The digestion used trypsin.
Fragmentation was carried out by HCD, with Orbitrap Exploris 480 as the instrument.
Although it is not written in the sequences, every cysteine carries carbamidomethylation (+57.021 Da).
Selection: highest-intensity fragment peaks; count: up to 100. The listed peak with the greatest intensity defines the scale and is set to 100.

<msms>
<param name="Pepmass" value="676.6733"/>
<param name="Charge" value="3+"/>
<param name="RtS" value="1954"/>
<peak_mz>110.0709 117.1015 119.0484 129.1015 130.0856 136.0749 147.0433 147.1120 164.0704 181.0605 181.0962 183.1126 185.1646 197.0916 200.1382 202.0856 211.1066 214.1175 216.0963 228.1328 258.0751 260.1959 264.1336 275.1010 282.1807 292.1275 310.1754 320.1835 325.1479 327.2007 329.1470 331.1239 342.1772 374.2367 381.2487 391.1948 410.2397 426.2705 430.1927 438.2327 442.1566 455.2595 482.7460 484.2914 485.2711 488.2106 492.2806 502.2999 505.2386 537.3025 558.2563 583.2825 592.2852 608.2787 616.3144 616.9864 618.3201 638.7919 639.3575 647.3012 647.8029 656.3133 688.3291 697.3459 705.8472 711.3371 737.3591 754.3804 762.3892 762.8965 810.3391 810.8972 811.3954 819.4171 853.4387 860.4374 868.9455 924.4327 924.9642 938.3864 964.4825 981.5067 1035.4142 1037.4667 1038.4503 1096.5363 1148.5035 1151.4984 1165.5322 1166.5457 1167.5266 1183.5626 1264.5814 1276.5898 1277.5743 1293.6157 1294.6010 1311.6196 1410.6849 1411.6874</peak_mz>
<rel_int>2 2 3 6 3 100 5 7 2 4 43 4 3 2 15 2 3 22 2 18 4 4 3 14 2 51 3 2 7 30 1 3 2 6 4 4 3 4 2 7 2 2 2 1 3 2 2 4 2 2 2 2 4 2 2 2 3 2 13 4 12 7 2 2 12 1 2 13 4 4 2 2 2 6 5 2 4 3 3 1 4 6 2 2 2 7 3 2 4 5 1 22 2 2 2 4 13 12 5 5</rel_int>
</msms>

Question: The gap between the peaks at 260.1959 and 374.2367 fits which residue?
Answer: That is a gap of 114.0408, so it matches asparagine (N) (residue mass 114.0429).

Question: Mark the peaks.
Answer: imm(H) 110.0709, y1-H2O 129.1015, y1-NH3 130.0856, imm(Y) 136.0749, y1 147.1120, QV-CO internal 200.1382, VN internal 214.1175, QS internal 216.0963, QV internal 228.1328, y2 260.1959, a2 264.1336, b2-NH3 275.1010, b2 292.1275, y5(2+) 320.1835, VNL internal 327.2007, QSD internal 331.1239, QVN internal 342.1772, y3 374.2367, b3 391.1948, VNLV internal 426.2705, VQSD internal 430.1927, QVNL internal 455.2595, y8-NH3(2+) 482.7460, y4-NH3 485.2711, b4-NH3 488.2106, y4 502.2999, b4 505.2386, y10-H2O(2+) 583.2825, y10(2+) 592.2852, b5 618.3201, y5 639.3575, y11-NH3(2+) 647.8029, y11(2+) 656.3133, y12(2+) 705.8472, y6-NH3 737.3591, y6 754.3804, y13(2+) 762.3892, y13(2+) M+1 762.8965, y14-NH3(2+) 810.8972, y14-NH3(2+) M+1 811.3954, y14(2+) 819.4171, y15-NH3(2+) 860.4374, y15(2+) 868.9455, y8-NH3 964.4825, y8 981.5067, y9 1096.5363, y10-NH3 1166.5457, y10 1183.5626, y11-H2O 1293.6157, y11-NH3 1294.6010, y11 1311.6196, y12 1410.6849, y12 M+1 1411.6874

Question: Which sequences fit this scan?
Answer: YQVNLVQSDQVDHQNLK (0.99)

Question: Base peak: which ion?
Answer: At m/z 136.0749 the ion is imm(Y), which denotes the immonium ion of tyrosine.

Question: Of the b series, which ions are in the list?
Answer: b2, b3, b4 and b5.